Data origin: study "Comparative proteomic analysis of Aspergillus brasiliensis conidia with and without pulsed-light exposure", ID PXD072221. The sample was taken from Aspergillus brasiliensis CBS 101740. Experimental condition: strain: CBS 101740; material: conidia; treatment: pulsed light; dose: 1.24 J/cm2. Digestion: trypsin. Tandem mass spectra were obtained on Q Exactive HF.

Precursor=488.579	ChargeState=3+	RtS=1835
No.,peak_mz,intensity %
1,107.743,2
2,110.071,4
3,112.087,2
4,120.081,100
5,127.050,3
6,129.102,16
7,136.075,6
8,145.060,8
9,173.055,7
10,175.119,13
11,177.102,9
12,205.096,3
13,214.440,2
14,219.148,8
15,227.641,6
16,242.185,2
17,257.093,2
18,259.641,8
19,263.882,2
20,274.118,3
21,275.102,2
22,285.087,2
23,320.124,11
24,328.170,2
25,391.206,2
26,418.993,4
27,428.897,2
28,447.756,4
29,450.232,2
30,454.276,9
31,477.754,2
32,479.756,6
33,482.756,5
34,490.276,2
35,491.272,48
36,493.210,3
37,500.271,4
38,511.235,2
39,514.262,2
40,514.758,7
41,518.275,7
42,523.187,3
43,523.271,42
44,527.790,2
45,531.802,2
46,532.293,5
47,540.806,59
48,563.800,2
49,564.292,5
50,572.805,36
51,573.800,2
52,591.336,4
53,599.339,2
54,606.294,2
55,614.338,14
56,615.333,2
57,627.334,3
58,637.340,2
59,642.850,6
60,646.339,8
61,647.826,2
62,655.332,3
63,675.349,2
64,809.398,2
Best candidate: DGFVSFRHPM[+15.9949]VR (prob. 0.99)
Modified residues: oxidation on M10 | Monoisotopic mass: 1462.7140 Da | Observed mass: 1462.715 Da | Order not shown by the fragments: D1-G2, F6-R7, P9-V11
Assigned peaks: 175.12 -> y1, 518.28 -> y4, 259.64 -> y4²⁺, 655.33 -> y5, 328.17 -> y5²⁺, 479.76 -> y7²⁺, 523.27 -> y8²⁺, 572.81 -> y9²⁺, 646.34 -> y10²⁺, 173.06 -> b2, 320.12 -> b3, 809.40 -> b7, 454.28 -> y4-CH4SO, 227.64 -> y4-CH4SO²⁺, 591.34 -> y5-CH4SO, 447.76 -> y7-CH4SO²⁺, 491.27 -> y8-CH4SO²⁺, 514.26 -> y8-H2O²⁺, 514.76 -> y8-NH3²⁺, 540.81 -> y9-CH4SO²⁺, 563.80 -> y9-H2O²⁺, 564.29 -> y9-NH3²⁺, 614.34 -> y10-CH4SO²⁺, 637.34 -> y10-H2O²⁺, 145.06 -> a2, 177.10 -> GF-CO internal, 205.10 -> GF internal, 391.21 -> SFR internal, 490.28 -> VSFR internal, 110.07 -> immonium H, 112.09 -> immonium R-NH3, 120.08 -> immonium F